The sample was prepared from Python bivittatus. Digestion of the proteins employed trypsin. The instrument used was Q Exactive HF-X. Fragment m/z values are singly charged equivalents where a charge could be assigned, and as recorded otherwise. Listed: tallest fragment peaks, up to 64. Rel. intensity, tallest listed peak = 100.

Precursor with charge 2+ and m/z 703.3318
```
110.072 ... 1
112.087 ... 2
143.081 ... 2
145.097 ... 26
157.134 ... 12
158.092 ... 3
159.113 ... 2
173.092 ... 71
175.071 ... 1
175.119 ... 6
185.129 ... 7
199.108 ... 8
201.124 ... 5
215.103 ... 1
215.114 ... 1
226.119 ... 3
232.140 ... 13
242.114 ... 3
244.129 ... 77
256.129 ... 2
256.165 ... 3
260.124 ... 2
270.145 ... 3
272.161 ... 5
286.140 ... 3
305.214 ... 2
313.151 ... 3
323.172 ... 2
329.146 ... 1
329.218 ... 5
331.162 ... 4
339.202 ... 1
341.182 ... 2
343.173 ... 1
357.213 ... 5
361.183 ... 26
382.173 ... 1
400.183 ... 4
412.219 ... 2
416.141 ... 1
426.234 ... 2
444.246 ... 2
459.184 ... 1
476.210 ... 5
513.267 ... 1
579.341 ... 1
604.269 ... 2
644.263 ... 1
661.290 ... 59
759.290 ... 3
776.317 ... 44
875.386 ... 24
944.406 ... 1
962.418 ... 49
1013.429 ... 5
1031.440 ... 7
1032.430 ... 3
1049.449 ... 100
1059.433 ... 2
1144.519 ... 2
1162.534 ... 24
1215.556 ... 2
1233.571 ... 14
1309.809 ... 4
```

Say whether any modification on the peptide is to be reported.
No, none to report.

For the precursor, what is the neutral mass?
1404.649 Da. Working: subtract the proton mass 1.00728 from the m/z, then multiply by 2.

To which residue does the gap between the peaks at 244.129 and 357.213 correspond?
The step is 113.084; leucine or isoleucine (L/I) has residue mass 113.084 and matches it.

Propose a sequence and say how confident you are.
TAALSSVDGQDEGR (prob. 99%)

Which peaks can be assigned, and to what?
112.087 imm(R-NH3), 143.081 AA internal, 145.097 a(2), 157.134 AL-CO internal, 158.092 y(1)-NH3, 173.092 b(2), 175.071 SS internal, 175.119 y(1), 185.129 AL internal, 201.124 LS internal, 215.103 VD internal, 215.114 y(2)-NH3, 226.119 b(3)-H2O, 232.140 y(2), 244.129 b(3), 256.165 AAL internal, 272.161 ALS internal, 329.218 a(4), 339.202 b(4)-H2O, 343.173 y(3)-H2O, 357.213 b(4), 361.183 y(3), 400.183 VDGQ internal, 416.141 DGQD internal, 426.234 b(5)-H2O, 444.246 b(5), 459.184 y(4)-NH3, 476.210 y(4), 513.267 b(6)-H2O, 604.269 y(5), 644.263 y(6)-NH3, 661.290 y(6), 759.290 y(7)-NH3, 776.317 y(7), 875.386 y(8), 944.406 y(9)-H2O, 962.418 y(9), 1031.440 y(10)-H2O, 1032.430 y(10)-NH3, 1049.449 y(10), 1144.519 y(11)-H2O, 1162.534 y(11), 1215.556 y(12)-H2O, 1233.571 y(12)

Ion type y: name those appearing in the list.
y1, y2, y3, y4, y5, y6, y7, y8, y9, y10, y11 and y12.

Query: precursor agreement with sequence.
m/z (calc) = 703.3313; error = +0.7 ppm.

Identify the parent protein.
Myosin-binding protein C, cardiac-type-like (LOC103067958, A0A9F2R9T7), residues 283 to 296.

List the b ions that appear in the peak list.
b2, b3, b4 and b5.